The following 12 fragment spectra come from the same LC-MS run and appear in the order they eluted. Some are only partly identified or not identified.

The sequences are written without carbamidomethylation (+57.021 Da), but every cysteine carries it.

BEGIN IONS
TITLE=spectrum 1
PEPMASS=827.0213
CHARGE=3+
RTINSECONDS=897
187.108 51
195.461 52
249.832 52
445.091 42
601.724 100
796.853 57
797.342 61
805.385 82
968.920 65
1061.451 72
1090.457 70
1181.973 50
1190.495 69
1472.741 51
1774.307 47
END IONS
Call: VSNGGEDEVSNGGEDEVSNGREDK
Reliability: 60%
Marked peaks:
  187.108 b2
  796.853 y15(2+)
  805.385 y7
  1061.451 y20(2+)
  1181.973 y23-NH3(2+)
  1190.495 y23(2+)

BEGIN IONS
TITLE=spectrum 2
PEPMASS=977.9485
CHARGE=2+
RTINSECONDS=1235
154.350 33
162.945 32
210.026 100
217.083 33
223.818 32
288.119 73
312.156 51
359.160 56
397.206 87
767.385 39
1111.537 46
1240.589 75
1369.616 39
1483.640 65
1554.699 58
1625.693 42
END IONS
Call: ISEAANEENETEQISYK
Reliability: 90%
Modifications: none; Theoretical neutral mass: 1953.8803 Da; Residues the ladder does not order: I1-A4, N9-T11, E12-I14, S15-K17
Marked peaks:
  217.083 internal SE
  288.119 internal SEA
  312.156 b3-H2O
  359.160 internal TEQ
  397.206 y3
  767.385 y6
  1111.537 y9
  1240.589 y10
  1369.616 y11
  1483.640 y12
  1554.699 y13

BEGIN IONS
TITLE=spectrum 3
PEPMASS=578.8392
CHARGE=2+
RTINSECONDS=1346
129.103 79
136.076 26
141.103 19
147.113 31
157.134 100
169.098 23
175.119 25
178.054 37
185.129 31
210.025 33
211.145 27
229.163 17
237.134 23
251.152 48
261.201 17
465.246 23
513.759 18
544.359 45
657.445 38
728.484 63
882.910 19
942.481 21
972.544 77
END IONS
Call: ALDEAIQLRK
Reliability: 99%
Modifications: none; Theoretical neutral mass: 1155.6612 Da; Residues the ladder does not order: A1-L2, D3-E4, Q7-R9
Marked peaks:
  129.103 y1-H2O
  147.113 y1
  157.134 a2
  185.129 b2
  544.359 y4
  657.445 y5
  728.484 y6
  972.544 y8

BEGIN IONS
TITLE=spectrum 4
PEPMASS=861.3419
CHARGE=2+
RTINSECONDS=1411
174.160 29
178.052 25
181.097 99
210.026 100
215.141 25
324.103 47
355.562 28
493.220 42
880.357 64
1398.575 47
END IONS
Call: YCENFQNSADCWK
Reliability: 90%
Modifications: only the fixed ones; Theoretical neutral mass: 1720.6610 Da; Residues the ladder does not order: Y1-C2, E3-Q6, N7-D10, C11-K13
Marked peaks:
  324.103 b2
  493.220 y3
  880.357 y7
  1398.575 y11

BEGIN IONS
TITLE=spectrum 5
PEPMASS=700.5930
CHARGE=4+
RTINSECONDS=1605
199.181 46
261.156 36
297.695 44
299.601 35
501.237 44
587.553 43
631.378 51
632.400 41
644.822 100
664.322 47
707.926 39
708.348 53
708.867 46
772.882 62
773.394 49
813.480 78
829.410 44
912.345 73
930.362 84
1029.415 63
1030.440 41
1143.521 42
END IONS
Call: EQYHDQEVLLEAQNNDEILKENK
Reliability: 90%
Modifications: none; Theoretical neutral mass: 2798.3359 Da; Residues the ladder does not order: E1-E7, E11-I18, L19-E21, N22-K23
Marked peaks:
  261.156 y2
  631.378 y5
  664.322 y11-NH3(2+)
  772.882 y13(2+)
  912.345 b7-H2O
  930.362 b7
  1029.415 b8

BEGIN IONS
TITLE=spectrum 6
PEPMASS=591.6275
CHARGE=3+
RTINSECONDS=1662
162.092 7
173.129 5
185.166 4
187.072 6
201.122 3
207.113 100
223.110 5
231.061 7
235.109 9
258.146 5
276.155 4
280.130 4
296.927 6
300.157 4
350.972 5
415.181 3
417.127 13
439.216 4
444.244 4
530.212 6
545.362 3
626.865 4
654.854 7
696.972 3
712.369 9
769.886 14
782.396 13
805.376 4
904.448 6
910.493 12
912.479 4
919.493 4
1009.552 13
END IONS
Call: SFDDGEIVKTELYEK
Reliability: 99%
Modifications: none; Theoretical neutral mass: 1771.8516 Da; Residues the ladder does not order: S1-F2, G5-I7, T10-L12, E14-K15
Marked peaks:
  187.072 internal GE
  207.113 a2
  231.061 internal DD
  235.109 b2
  258.146 y2-H2O
  276.155 y2
  300.157 internal GEI
  415.181 internal DGEI
  417.127 internal DDGE
  439.216 y3
  654.854 y11(2+)
  712.369 y12(2+)
  769.886 y13(2+)
  782.396 y6
  805.376 b14-NH3(2+)
  910.493 y7
  1009.552 y8

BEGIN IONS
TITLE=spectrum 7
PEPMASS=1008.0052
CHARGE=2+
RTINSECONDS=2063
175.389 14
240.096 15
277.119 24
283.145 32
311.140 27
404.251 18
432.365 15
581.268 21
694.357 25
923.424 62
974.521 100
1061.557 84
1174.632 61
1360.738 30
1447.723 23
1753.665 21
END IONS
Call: YFEQSSVLSPLSSADSLGK
Reliability: 90%
Modifications: none; Theoretical neutral mass: 2013.9895 Da; Residues the ladder does not order: Y1-F2, E3-S5, S6-V7, P10-D15, S16-K19
Marked peaks:
  277.119 internal FE
  283.145 a2
  311.140 b2
  404.251 y4
  974.521 y10
  1061.557 y11
  1174.632 y12
  1360.738 y14

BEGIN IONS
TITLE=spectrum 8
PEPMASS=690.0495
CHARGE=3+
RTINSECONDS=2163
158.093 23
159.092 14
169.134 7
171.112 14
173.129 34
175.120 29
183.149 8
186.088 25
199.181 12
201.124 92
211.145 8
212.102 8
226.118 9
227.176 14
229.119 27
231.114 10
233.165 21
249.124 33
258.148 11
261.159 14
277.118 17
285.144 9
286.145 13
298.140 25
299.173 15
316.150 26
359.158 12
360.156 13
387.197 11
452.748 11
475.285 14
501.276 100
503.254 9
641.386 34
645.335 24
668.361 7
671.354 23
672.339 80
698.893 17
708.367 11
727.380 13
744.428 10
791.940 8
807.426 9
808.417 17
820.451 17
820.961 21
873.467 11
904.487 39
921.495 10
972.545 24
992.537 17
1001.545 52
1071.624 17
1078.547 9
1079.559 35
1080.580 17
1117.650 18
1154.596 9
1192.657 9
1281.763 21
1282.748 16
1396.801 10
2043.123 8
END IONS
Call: DLSIGSVDPIVVELKNQNK
Reliability: 99%
Modifications: none; Theoretical neutral mass: 2067.1212 Da; Residues the ladder does not order: D1-L2, S6-V7, P9-I10, L14-K15, N16-Q17, N18-K19
Marked peaks:
  201.124 a2
  229.119 b2
  261.159 y2
  298.140 b3-H2O
  316.150 b3
  359.158 internal GSVD
  503.254 y4
  641.386 y11(2+)
  698.893 y12(2+)
  744.428 y6
  791.940 y14(2+)
  820.451 y15(2+)
  873.467 y7
  904.487 b17(2+)
  972.545 y8
  1071.624 y9
  1281.763 y11
  1396.801 y12

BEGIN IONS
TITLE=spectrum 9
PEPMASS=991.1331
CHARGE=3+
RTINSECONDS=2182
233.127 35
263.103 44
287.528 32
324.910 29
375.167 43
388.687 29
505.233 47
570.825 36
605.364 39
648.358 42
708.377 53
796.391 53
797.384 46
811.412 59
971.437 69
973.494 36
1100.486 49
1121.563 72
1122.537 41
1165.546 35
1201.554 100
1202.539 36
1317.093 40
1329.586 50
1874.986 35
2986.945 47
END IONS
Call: FDIEKYPIDPYNFQTECYSIDSVK
Reliability: 90%
Modifications: only the fixed ones; Theoretical neutral mass: 2970.3633 Da; Residues the ladder does not order: F1-D2, I3-E4, K5-Y6, P7-D9, P10-F13, S19-K24
Marked peaks:
  263.103 b2
  375.167 internal PYN
  505.233 b4
  648.358 y6
  796.391 b6
  811.412 y7
  971.437 y8
  1100.486 y9
  1121.563 b9
  1201.554 y10
  1329.586 y11

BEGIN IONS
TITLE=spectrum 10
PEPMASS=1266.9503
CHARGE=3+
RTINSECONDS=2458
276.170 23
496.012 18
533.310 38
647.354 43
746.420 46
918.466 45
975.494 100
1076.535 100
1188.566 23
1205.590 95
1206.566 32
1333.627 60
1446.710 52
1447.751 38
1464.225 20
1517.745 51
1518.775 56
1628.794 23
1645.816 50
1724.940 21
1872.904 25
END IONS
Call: YASQLSSLQEMGFLDNAANIQALQETGGDVNSAVTR
Reliability: 90%
Modifications: none; Theoretical neutral mass: 3797.8166 Da; Residues the ladder does not order: Y1-A18, N19-I20, G28-D29, S32-V34, T35-R36
Marked peaks:
  276.170 y2
  533.310 y5
  647.354 y6
  746.420 y7
  918.466 y9
  975.494 y10
  1076.535 y11
  1188.566 y12-NH3
  1205.590 y12
  1333.627 y13
  1446.710 y14
  1517.745 y15
  1628.794 y16-NH3
  1645.816 y16
  1872.904 y18

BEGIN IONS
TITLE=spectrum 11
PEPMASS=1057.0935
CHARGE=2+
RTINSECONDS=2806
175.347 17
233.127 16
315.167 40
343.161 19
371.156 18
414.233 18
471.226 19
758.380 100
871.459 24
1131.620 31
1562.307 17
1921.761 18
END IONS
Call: ISNLVNDLIFLLPQSNANK
Reliability: 60%
Marked peaks:
  315.167 b3
  343.161 internal NDL
  414.233 internal SNLV
  758.380 y7
  871.459 y8
  1131.620 y10

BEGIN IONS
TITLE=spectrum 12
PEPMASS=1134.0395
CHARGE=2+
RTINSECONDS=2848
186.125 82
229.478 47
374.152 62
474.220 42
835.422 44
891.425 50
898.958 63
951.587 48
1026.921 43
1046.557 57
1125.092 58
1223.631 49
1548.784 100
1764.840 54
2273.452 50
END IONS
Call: NVCEDTPLDIFLM(+15.99)LDNDVK
Reliability: 60%
Marked peaks:
  186.125 a2
  374.152 b3
  1046.557 y9-CH4SO
  1223.631 y10
  1548.784 y13
  1764.840 y15

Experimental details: Proteolysis was carried out with trypsin. Method used for fragmentation: HCD.